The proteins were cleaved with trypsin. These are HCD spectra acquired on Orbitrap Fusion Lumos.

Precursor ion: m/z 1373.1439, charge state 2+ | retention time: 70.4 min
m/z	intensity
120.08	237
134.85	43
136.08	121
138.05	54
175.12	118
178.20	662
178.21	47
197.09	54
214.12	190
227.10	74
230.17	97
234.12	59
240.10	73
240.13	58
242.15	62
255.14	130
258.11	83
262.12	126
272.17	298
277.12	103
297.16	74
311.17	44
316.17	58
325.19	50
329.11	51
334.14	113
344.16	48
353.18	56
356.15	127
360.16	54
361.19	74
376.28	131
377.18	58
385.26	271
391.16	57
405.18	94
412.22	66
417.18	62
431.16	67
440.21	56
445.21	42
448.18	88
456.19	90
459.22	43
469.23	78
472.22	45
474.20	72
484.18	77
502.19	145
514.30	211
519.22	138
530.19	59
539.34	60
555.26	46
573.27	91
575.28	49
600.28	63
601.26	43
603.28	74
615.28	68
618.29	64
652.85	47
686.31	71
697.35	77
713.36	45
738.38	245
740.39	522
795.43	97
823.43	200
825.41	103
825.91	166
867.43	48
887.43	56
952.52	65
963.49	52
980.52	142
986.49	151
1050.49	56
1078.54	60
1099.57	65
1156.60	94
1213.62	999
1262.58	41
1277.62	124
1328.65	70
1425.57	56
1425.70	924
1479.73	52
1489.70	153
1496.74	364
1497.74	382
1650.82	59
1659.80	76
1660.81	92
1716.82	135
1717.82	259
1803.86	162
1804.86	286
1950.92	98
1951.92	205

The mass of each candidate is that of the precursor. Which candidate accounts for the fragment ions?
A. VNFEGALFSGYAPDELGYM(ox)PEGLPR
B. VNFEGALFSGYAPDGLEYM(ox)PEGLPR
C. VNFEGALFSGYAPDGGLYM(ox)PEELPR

VNFEGALFSGYAPDGGLYM(ox)PEELPR, choice C. A count of matched b and y ions gives 8 for A, 8 for B and 12 for C.

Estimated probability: 99%
Fragment annotation: 175.12: y1, 272.17: y2, 385.26: y3, 514.30: y4, 740.39: y6, 887.43: y7, 1050.49: y8, 1277.62: y11, 1489.70: y13, 214.12: b2, 361.19: b3, 618.29: b6, 255.14: y2-NH3, 823.43: y7-CH4SO, 986.49: y8-CH4SO, 1099.57: y9-CH4SO, 1156.60: y10-CH4SO, 1213.62: y11-CH4SO, 1328.65: y12-CH4SO, 1425.70: y13-CH4SO, 1496.74: y14-CH4SO, 1659.80: y15-CH4SO, 1716.82: y16-CH4SO, 1803.86: y17-CH4SO, 1950.92: y18-CH4SO, 197.09: b2-NH3, 344.16: b3-NH3, 472.22: b4-H2O, 600.28: b6-H2O, 601.26: b6-NH3, 713.36: b7-H2O, 240.10: EGA-H2O internal, 242.15: GAL internal, 258.11: EGA internal, 334.14: FEG internal, 356.15: PEE internal, 391.16: NFE internal, 405.18: FEGA internal, 440.21: PDGGL internal, 448.18: NFEG internal, 469.23: PEEL internal, 603.28: PDGGLY internal, 120.08: immonium F, 136.08: immonium Y, 1497.74: y14-CH4SO isotope, 1660.81: y15-CH4SO isotope, 1717.82: y16-CH4SO isotope, 1804.86: y17-CH4SO isotope, 1951.92: y18-CH4SO isotope